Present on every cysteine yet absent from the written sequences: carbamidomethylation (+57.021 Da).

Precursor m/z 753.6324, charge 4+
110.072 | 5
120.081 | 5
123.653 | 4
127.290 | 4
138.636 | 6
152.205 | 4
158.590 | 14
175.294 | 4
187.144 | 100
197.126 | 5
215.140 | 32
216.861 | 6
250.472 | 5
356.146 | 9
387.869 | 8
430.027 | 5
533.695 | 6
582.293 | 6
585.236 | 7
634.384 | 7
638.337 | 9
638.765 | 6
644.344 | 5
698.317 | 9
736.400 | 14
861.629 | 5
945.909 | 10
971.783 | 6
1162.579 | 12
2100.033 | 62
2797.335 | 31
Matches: {"TLADNFHIPATNMNPVIFAGDKPGQNTK": "60%"}
Neutral mass: 3010.500 Da
Fragment annotation:
- imm(H), 110.07
- imm(F), 120.08
- a2, 187.14
- b2-H2O, 197.13
- b2, 215.14
- b11-H2O^2, 582.29
- y12^2, 638.34
- y6, 644.34
- y14^2, 736.40
- y11, 1162.58
- y20, 2100.03
- y26, 2797.34

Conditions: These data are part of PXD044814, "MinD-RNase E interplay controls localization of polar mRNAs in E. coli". The sample comes from Escherichia coli. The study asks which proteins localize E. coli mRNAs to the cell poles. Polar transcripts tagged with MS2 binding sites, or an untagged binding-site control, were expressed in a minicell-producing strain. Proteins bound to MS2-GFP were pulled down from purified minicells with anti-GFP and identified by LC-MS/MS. Sample details: strain: chi1488 (minicell-producing); material: minicells (cell poles); extract: anti-GFP pull-down of MS2-GFP-bound RNA, on-bead tryptic digest. Proteins were subjected to digestion with trypsin. Spectra from Q Exactive Plus. Fragment m/z values are singly charged equivalents where a charge could be assigned, and as recorded otherwise.